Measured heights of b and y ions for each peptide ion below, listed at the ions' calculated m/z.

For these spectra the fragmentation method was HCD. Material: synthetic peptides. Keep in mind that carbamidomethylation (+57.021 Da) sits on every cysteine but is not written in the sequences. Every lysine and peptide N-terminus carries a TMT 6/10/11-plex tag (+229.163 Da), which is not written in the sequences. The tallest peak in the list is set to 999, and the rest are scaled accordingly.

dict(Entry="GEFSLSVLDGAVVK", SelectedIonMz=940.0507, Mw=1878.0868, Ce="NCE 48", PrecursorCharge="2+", peaks=[(287.19, 380, "b1"), (376.28, 599, "y1"), (416.23, 999, "b2"), (475.34, 300, "y2"), (563.30, 480, "b3"), (574.41, 90, "y3"), (645.45, 30, "y4"), (650.33, 729, "b4"), (702.47, 120, "y5"), (763.42, 300, "b5"), (817.50, 30, "y6"), (850.45, 410, "b6"), (930.58, 10, "y7"), (949.52, 90, "b7"), (1062.60, 20, "b8"), (1177.63, 70, "b9"), (1234.65, 40, "b10"), (1305.69, 20, "b11")])

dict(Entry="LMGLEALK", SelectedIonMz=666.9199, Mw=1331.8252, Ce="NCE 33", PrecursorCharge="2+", peaks=[(343.25, 999, "b1"), (376.28, 689, "y1"), (474.29, 500, "b2"), (489.36, 290, "y2"), (495.80, 10, "y7^2"), (531.32, 260, "b3"), (560.40, 539, "y3"), (644.40, 320, "b4"), (689.44, 400, "y4"), (773.44, 400, "b5"), (802.52, 90, "y5"), (844.48, 270, "b6"), (859.55, 400, "y6"), (957.56, 160, "b7"), (990.59, 420, "y7")])

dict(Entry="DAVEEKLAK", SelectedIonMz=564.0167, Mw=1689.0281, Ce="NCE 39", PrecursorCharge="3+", peaks=[(345.20, 999, "b1"), (376.28, 739, "y1"), (416.23, 480, "b2"), (447.31, 639, "y2"), (459.33, 360, "y4^2"), (515.30, 430, "b3"), (523.85, 370, "y5^2"), (560.40, 390, "y3"), (565.83, 410, "b6^2"), (588.37, 200, "y6^2"), (622.37, 260, "b7^2"), (637.91, 230, "y7^2"), (644.35, 350, "b4"), (657.89, 180, "b8^2"), (673.43, 559, "y8^2"), (773.39, 240, "b5")])

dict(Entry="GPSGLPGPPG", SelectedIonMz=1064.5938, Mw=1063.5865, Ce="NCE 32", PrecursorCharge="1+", peaks=[(173.09, 20, "y2"), (270.14, 160, "y3"), (287.19, 40, "b1"), (327.17, 30, "y4"), (424.22, 160, "y5"), (471.28, 50, "b3"), (528.30, 370, "b4"), (537.30, 20, "y6"), (641.38, 999, "b5"), (738.43, 40, "b6"), (778.41, 30, "y9"), (795.46, 260, "b7"), (892.51, 20, "b8")])

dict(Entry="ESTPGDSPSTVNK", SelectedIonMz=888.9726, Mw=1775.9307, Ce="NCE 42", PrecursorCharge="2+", peaks=[(359.21, 989, "b1"), (376.28, 569, "y1"), (446.24, 999, "b2"), (490.32, 709, "y2"), (547.29, 779, "b3"), (589.39, 280, "y3"), (615.83, 20, "y10^2"), (690.43, 180, "y4"), (701.37, 110, "b5"), (777.47, 100, "y5"), (816.39, 929, "b6"), (874.52, 400, "y6"), (903.43, 200, "b7"), (961.55, 360, "y7"), (1076.58, 60, "y8"), (1087.51, 50, "b9"), (1133.60, 50, "y9"), (1188.56, 40, "b10"), (1230.65, 190, "y10"), (1287.63, 20, "b11"), (1331.70, 10, "y11"), (1401.67, 20, "b12"), (1418.73, 20, "y12")])

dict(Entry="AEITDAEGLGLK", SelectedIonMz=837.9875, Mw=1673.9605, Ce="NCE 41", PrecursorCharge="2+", peaks=[(301.21, 350, "b1"), (376.28, 549, "y1"), (430.25, 999, "b2"), (489.36, 170, "y2"), (543.33, 320, "b3"), (546.38, 420, "y3"), (644.38, 130, "b4"), (659.47, 110, "y4"), (716.49, 300, "y5"), (759.41, 739, "b5"), (830.45, 200, "b6"), (845.53, 100, "y6"), (916.57, 250, "y7"), (959.49, 200, "b7"), (1016.51, 230, "b8"), (1031.59, 70, "y8"), (1129.59, 80, "b9"), (1132.64, 100, "y9"), (1186.62, 110, "b10"), (1245.73, 40, "y10"), (1299.70, 30, "b11"), (1374.77, 30, "y11")])

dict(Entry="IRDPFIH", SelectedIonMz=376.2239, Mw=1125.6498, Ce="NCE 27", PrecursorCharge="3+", peaks=[(156.08, 999, "y1"), (250.18, 50, "b2^2"), (257.14, 40, "y4^2"), (269.16, 110, "y2"), (307.69, 819, "b3^2"), (343.25, 30, "b1"), (356.22, 60, "b4^2"), (429.76, 659, "b5^2"), (486.30, 619, "b6^2"), (513.28, 160, "y4"), (858.50, 140, "b5")])

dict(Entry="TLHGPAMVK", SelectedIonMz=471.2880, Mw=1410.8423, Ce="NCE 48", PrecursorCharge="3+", peaks=[(291.18, 340, "b3^2"), (319.69, 240, "b4^2"), (331.22, 949, "b1"), (368.22, 60, "b5^2"), (376.28, 509, "y1"), (403.74, 40, "b6^2"), (444.30, 999, "b2"), (475.34, 300, "y2"), (581.36, 110, "b3"), (606.38, 150, "y3"), (638.38, 150, "b4"), (677.42, 100, "y4"), (774.47, 10, "y5")])

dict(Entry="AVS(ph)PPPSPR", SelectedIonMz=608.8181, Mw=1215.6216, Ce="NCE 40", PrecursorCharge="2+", peaks=[(175.12, 370, "y1"), (272.17, 140, "y2"), (301.21, 310, "b1"), (359.20, 20, "y3"), (400.28, 150, "b2"), (456.26, 70, "y4"), (553.31, 110, "y5"), (650.36, 999, "y6")])